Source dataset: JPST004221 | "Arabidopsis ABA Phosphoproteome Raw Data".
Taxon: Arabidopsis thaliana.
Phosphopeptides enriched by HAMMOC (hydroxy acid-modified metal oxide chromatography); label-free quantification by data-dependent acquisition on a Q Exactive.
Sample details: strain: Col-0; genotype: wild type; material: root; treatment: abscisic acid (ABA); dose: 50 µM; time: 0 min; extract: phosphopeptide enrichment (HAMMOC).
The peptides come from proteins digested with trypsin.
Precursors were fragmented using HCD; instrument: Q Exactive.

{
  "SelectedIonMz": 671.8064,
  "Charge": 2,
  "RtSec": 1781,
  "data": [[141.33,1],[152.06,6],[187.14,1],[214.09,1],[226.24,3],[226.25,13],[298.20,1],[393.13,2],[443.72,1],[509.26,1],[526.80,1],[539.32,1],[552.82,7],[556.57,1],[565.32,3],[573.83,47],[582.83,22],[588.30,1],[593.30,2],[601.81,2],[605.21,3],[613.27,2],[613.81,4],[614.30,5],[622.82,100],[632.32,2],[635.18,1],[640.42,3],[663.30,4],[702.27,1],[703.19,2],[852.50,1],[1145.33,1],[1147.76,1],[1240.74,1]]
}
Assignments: y5 640.42; y7 +PD 852.50; y9++ +RS[Phospho] 588.30; b5 703.19; y9-H3PO4++ 539.32; b3-H3PO4 393.13; b5-H3PO4 605.21; p-H3PO4++ 622.82; p-NH3++ 663.30
Match: S[Phospho]RS[Phospho]PDLVRPR (0.90)
Chemical formula: C49H89N19O21P2; Share of listed intensity explained: 47%; Bonds covered: 3 of 9; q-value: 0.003; Species: Arabidopsis thaliana; Observed mass: 1341.598 Da; Residues whose order the peaks leave open: R2-S3, P4-D5, L6-R10